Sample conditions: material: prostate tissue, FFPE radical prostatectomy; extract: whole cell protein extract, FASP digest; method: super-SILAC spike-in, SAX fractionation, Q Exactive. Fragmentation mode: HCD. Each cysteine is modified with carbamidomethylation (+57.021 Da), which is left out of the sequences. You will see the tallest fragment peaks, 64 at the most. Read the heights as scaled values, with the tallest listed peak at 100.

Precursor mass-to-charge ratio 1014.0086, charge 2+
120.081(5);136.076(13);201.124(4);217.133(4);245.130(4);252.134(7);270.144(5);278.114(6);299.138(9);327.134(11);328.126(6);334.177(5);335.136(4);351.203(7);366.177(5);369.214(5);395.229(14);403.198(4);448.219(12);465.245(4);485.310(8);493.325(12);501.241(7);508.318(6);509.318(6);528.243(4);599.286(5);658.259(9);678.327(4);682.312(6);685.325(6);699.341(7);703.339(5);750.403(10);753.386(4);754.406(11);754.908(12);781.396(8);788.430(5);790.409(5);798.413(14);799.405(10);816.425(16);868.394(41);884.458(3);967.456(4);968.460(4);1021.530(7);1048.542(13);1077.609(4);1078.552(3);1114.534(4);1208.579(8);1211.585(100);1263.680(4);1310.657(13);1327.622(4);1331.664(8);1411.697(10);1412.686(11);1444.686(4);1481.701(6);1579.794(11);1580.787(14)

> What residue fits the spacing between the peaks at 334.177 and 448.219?
Here the gap is 114.042, a match for asparagine (N) with its residue mass of 114.043.

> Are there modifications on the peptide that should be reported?
No, nothing to report.

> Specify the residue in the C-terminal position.
Aspartate (D).

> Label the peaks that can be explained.
328.13 is y(3) +HGD, 658.26 is y(6) +SGW, 868.39 is y(8) +PI, 967.46 is y(9) +V, 1114.53 is y(10) +F, 1211.59 is y(11) +P, 1310.66 is y(12) +V, 1411.70 is y(13) +T, 1579.79 is y(15) +PA, 790.41 is y(15)^2+, 334.18 is b(3) +IGY, 448.22 is b(4) +N, 816.43 is b(8), 781.40 is y(15)-18^2+, 528.24 is b(5)-17, 599.29 is b(6)-17, 699.34 is b(7)-18, 798.41 is b(8)-18, 799.41 is b(8)-17, 788.43 is a(8), 201.12 is internal TV, 217.13 is internal PF-28, 245.13 is internal PF, 252.13 is internal PAT-18, 270.14 is internal PAT, 278.11 is internal YN, 335.14 is internal GYN, 369.21 is internal PATV, 120.08 is imm. F, 136.08 is imm. Y, 968.46 is y(9) M+1, 1580.79 is y(15) M+1

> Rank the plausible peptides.
1. IGYNPATVPFVPISGWHGD: 0.99

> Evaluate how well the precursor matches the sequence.
The error is +3.8 ppm relative to the theoretical m/z of 1014.0047.

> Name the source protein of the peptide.
Elongation factor 1-alpha 2 (EEF1A2, Q05639), residues 181 to 199.

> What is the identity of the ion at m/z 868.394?
Peak m/z 868.394 -> y(8): the last 8 residues (PISGWHGD), charge 1+.